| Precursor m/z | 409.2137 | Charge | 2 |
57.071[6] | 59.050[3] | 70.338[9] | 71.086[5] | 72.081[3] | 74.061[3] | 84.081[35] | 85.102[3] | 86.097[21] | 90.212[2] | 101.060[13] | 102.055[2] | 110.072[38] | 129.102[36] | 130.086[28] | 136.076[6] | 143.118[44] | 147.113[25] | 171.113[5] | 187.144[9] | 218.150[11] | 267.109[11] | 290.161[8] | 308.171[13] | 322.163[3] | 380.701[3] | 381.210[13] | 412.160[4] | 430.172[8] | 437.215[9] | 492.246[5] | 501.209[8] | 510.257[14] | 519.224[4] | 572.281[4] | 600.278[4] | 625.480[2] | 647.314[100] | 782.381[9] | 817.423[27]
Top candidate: GLHEYAK [0.99]
Modifications: none | Calculated monoisotopic mass: 816.4130 Da | Bond coverage: 6 of 6 | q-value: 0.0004 | Measured neutral mass: 816.413 Da
Annotation:
57.071[6] (?) | 59.050[3] (?) | 70.338[9] (?) | 71.086[5] (?) | 72.081[3] (?) | 74.061[3] (?) | 84.081[35] (imm K-NH3) | 85.102[3] (?) | 86.097[21] (imm L/I) | 90.212[2] (?) | 101.060[13] (?) | 102.055[2] (imm E) | 110.072[38] (imm H) | 129.102[36] (y1-H2O) | 130.086[28] (y1-NH3) | 136.076[6] (imm Y) | 143.118[44] (a2) | 147.113[25] (y1) | 171.113[5] (b2) | 187.144[9] (?) | 218.150[11] (y2) | 267.109[11] (internal HE) | 290.161[8] (b3-H2O) | 308.171[13] (b3) | 322.163[3] (?) | 380.701[3] (y6^2) | 381.210[13] (y3) | 412.160[4] (internal HEY-H2O) | 430.172[8] (internal HEY) | 437.215[9] (b4) | 492.246[5] (y4-H2O) | 501.209[8] (internal HEYA) | 510.257[14] (y4) | 519.224[4] (?) | 572.281[4] (a5) | 600.278[4] (b5) | 625.480[2] (?) | 647.314[100] (y5) | 782.381[9] (?) | 817.423[27] (prec)

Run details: In terms of species, the sample is from Flavobacterium johnsoniae. Protease: trypsin. The data come from Q Exactive Plus. The software merged each recognised isotope cluster into one peak at charge 1.